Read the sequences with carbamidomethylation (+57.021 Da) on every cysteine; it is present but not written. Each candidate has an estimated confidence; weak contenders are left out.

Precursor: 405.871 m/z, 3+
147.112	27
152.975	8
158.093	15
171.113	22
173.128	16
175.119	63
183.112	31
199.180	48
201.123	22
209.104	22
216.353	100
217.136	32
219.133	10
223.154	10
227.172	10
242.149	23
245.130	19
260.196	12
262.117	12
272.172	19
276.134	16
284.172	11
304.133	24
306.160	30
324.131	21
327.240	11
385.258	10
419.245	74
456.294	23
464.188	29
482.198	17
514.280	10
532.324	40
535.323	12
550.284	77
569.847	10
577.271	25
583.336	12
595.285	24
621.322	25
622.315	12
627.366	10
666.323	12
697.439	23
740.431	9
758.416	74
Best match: AHDASLAMLMR
Certainty: very strong
Mods: none; Monoisotopic mass: 1214.5900 Da; Intensity explained: 37%; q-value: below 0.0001; From protein: Translation initiation factor eIF2B subunit gamma (EIF2B3, A5PJI7); Organism: Bos taurus; Measured neutral mass: 1214.591 Da; Order taken from the database: A1-H2, A4-S5
Peaks accounted for: 550.28 = y4 | 419.25 = y3 | 175.12 = y1 | 306.16 = y2 | 464.19 = b5-H2O | 577.27 = b6-H2O | 621.32 = y5 | 595.29 = b6 | 209.10 = b2 | 324.13 = b3 | 482.20 = b5 | 158.09 = y1-NH3 | 666.32 = b7

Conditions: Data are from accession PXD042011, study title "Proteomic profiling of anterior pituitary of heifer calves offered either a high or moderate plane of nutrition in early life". Source species: Bos taurus. Experimental condition: material: anterior pituitary; time: 21 weeks of age. Cleaved with trypsin. Instrument and fragmentation method: Q Exactive HF, HCD.